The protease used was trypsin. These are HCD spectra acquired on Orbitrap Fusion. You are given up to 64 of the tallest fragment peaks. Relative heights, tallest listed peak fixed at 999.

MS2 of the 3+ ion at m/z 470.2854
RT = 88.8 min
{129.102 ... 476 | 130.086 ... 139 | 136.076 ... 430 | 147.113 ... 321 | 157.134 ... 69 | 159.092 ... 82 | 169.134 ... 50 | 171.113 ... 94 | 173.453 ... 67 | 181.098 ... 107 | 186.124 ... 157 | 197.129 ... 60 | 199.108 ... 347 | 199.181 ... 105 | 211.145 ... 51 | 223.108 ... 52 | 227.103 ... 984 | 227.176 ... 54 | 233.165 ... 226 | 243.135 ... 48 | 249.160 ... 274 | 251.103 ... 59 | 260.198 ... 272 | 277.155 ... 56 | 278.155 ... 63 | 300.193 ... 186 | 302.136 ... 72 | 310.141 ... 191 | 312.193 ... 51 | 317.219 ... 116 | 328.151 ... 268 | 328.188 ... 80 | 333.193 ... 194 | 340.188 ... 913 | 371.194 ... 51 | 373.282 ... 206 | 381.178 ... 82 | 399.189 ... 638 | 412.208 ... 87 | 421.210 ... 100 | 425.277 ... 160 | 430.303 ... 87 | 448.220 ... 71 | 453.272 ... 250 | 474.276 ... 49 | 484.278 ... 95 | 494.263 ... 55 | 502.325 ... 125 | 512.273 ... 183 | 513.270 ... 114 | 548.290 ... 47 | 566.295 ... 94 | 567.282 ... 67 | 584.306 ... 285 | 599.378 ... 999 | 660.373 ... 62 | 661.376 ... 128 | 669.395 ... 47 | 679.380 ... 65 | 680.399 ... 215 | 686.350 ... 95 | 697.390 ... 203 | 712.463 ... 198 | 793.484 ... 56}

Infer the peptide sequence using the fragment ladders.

With a charge of 3+, the precursor at m/z 470.2854 amounts to 1407.834 Da as a neutral molecule.

y ladder from the C-terminus, baseline water + proton = 19.018:
y1 147.113: +128.095 = K
y2 260.198: +113.085 = L/I
y3 373.282: +113.084 = L/I
y4 502.325: +129.043 = E
y5 599.378: +97.053 = P
y6 712.463: +113.085 = L/I
Step from the last y ion to MH+: 696.38 = unidentified residues

b series from the N-terminal end, starting value H+ (1.007):
b2 186.124: +185.117 = a gap that fits G + K (order open)
b(n) 513.270: +327.146 = unidentified residues
b(n) 584.306: +71.036 = A
b(n) 697.390: +113.084 = L/I

These singly charged ions give only part of the sequence: [185.117][327.146]ALLPELLK. Any L could be I.

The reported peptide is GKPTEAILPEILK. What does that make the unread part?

Gap 185.117 -> GK (185.116)
Gap 327.146 -> PTE (327.143)
The peptide's calculated mass is 1407.834 Da.

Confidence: confident, 99%
Interpreted peaks: 129.102 (y1-H2O+); 130.086 (y1-NH3+); 147.113 (y1+); 186.124 (b2+); 260.198 (y2+); 300.193 (y5++); 302.136 (int(TEA)); 310.141 (int(PTE-H2O)); 328.151 (int(PTE)); 340.188 (int(LPE)); 373.282 (y3+); 399.189 (int(PTEA)); 453.272 (int(ILPE)); 502.325 (y4+); 512.273 (int(PTEAI)); 513.270 (b5+); 566.295 (b6-H2O+); 567.282 (b6-NH3+); 584.306 (b6+); 599.378 (y5+); 669.395 (a7+); 679.380 (b7-H2O+); 697.390 (b7+); 712.463 (y6+)